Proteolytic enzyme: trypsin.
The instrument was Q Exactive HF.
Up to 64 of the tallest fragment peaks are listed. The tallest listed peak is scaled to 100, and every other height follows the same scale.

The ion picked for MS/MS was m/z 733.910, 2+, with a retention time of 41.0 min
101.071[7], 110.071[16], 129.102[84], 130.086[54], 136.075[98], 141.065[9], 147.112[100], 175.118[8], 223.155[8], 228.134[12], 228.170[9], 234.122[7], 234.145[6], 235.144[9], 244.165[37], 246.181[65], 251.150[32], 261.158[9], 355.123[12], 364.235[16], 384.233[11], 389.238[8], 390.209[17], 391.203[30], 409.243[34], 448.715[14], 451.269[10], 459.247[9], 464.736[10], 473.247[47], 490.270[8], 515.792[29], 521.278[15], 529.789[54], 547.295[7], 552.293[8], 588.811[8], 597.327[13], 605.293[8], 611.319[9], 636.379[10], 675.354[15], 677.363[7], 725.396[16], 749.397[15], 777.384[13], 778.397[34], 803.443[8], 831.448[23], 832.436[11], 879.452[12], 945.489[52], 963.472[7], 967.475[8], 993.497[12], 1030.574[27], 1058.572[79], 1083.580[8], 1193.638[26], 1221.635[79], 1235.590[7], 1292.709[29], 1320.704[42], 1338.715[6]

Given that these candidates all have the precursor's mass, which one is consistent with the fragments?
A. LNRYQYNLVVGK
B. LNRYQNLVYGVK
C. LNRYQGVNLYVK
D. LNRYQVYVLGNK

LNRYQGVNLYVK, candidate C.

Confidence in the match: high
Ions assigned:
101.07	imm. Q
129.10	y1-H2O
130.09	y1-NH3
136.08	imm. Y
147.11	y1
228.13	b2
228.17	y2-H2O
246.18	y2
384.23	b3
409.24	y3
464.74	b8-NH3²⁺
473.25	b8²⁺
521.28	b9-NH3²⁺
529.79	b9²⁺
547.30	b4
611.32	b10²⁺
675.35	b5
677.36	y11²⁺
725.40	precursor-NH3²⁺
831.45	b7
945.49	b8
1030.57	a9
1058.57	b9
1083.58	y9
1193.64	a10
1221.64	b10
1292.71	a11
1320.70	b11
Another precursor seems to contribute: LHISPSNM[+15.9949]ANQNTPEYLEK (3+, m/z 734.69): b2 251.15, b3 364.24, y3 389.24, b7 749.40, y6 778.40, y10 1235.59